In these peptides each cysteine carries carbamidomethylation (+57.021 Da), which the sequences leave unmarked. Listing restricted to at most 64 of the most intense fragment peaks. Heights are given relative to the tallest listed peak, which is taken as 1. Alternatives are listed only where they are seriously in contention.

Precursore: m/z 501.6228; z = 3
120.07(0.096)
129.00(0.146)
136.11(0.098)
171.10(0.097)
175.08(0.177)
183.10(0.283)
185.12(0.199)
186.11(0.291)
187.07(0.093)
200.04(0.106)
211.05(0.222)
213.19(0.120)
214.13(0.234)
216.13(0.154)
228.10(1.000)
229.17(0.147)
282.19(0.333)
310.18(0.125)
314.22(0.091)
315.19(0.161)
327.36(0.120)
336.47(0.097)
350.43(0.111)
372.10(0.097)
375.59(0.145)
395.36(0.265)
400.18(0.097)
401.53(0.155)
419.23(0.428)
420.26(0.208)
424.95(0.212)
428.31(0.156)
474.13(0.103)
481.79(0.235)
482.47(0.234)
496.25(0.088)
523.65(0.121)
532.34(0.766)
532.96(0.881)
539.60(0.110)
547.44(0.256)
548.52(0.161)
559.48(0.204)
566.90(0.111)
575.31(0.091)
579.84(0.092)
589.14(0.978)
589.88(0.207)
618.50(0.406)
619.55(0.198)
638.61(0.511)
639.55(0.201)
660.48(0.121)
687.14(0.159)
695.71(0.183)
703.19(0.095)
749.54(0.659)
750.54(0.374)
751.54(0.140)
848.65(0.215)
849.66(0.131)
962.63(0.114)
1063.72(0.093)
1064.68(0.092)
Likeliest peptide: LNVLTNVMAKPFR
Estimated probability: 99%
Elemental formula: C68H115N19O17S | Calculated monoisotopic mass: 1501.8439 Da | Precursor mass error: +1.8 ppm | Share of listed intensity explained: 51% | Backbone bonds with an ion: 11 of 12 | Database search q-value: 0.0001 | Precursor neutral mass: 1501.847 Da | Order not shown by the fragments: P11-F12
Explained peaks:
120.07(0.096) F immonium
129.00(0.146) ?
136.11(0.098) ?
171.10(0.097) ?
175.08(0.177) y1+
183.10(0.283) ?
185.12(0.199) ?
186.11(0.291) ?
187.07(0.093) ?
200.04(0.106) ?
211.05(0.222) ?
213.19(0.120) ?
214.13(0.234) ?
216.13(0.154) ?
228.10(1.000) b2+
229.17(0.147) ?
282.19(0.333) ?
310.18(0.125) b3-NH3+ or y5++
314.22(0.091) ?
315.19(0.161) ?
327.36(0.120) b3+
336.47(0.097) ?
350.43(0.111) ?
372.10(0.097) ?
375.59(0.145) y6++
395.36(0.265) ?
400.18(0.097) ?
401.53(0.155) ?
419.23(0.428) y3+
420.26(0.208) ?
424.95(0.212) y7++
428.31(0.156) ?
474.13(0.103) ?
481.79(0.235) y8++
482.47(0.234) ?
496.25(0.088) ?
523.65(0.121) ?
532.34(0.766) y9++
532.96(0.881) ?
539.60(0.110) ?
547.44(0.256) y4+
548.52(0.161) ?
559.48(0.204) ?
566.90(0.111) ?
575.31(0.091) ?
579.84(0.092) ?
589.14(0.978) y10++
589.88(0.207) ?
618.50(0.406) y5+
619.55(0.198) y5+ isotope
638.61(0.511) y11++
639.55(0.201) ?
660.48(0.121) ?
687.14(0.159) ?
695.71(0.183) y12++
703.19(0.095) ?
749.54(0.659) y6+
750.54(0.374) y6+ isotope
751.54(0.140) ?
848.65(0.215) y7+
849.66(0.131) y7+ isotope
962.63(0.114) y8+
1063.72(0.093) y9+
1064.68(0.092) ?

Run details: The biological source of the sample is Methylorubrum extorquens PA1. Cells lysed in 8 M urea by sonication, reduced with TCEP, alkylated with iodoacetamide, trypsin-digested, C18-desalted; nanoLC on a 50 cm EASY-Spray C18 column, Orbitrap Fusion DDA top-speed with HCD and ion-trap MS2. Experimental condition: strain: PA1; material: bacterial cells. Digest: trypsin. The fragmentation method was HCD, and the measurements were made on Orbitrap Fusion. Expect fragment mass errors of up to 0.5 m/z.